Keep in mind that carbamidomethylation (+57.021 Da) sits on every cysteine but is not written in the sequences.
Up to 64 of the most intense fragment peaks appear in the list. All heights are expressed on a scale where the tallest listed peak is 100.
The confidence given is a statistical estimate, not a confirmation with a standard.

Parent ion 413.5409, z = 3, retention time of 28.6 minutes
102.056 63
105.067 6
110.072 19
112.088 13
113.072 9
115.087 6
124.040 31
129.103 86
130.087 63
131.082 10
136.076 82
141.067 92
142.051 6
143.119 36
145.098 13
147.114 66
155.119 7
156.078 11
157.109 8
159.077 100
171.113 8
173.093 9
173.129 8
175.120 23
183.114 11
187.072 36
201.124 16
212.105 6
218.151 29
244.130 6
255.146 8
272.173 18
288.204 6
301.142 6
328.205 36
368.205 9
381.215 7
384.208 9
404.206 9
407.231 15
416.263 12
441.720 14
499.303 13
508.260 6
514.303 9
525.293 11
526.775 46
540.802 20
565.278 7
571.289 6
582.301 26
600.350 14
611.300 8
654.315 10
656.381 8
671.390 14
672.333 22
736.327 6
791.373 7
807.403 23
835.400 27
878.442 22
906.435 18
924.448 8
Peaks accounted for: 147.114: y(1) +K | 218.151: y(2) +A | 381.215: y(3) +Y | 384.208: y(6)(2+) +RET | 441.720: y(7)(2+) +D | 526.775: y(9)(2+) +GI | 187.072: b(2) +GE | 129.103: y(1)-18 | 130.087: y(1)-17 | 201.124: y(2)-17 | 159.077: a(2) | 102.056: imm E | 112.088: imm R-17 | 136.076: imm Y
Best hit: GEGIDRETYAK
Assignment confidence: 0.99
Modified residues: none
Intensity explained: 46%
Measured neutral mass: 1237.601 Da
Order not shown by the fragments: G1-E2, G3-I4, R6-T8

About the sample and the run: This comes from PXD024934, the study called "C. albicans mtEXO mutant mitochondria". Sampled organism(s): Candida albicans. Conditions of this sample: material: isolated mitochondria; extract: FASP trypsin digest. For digestion, trypsin was used. Instrument: LTQ Orbitrap Elite (fragmentation by HCD).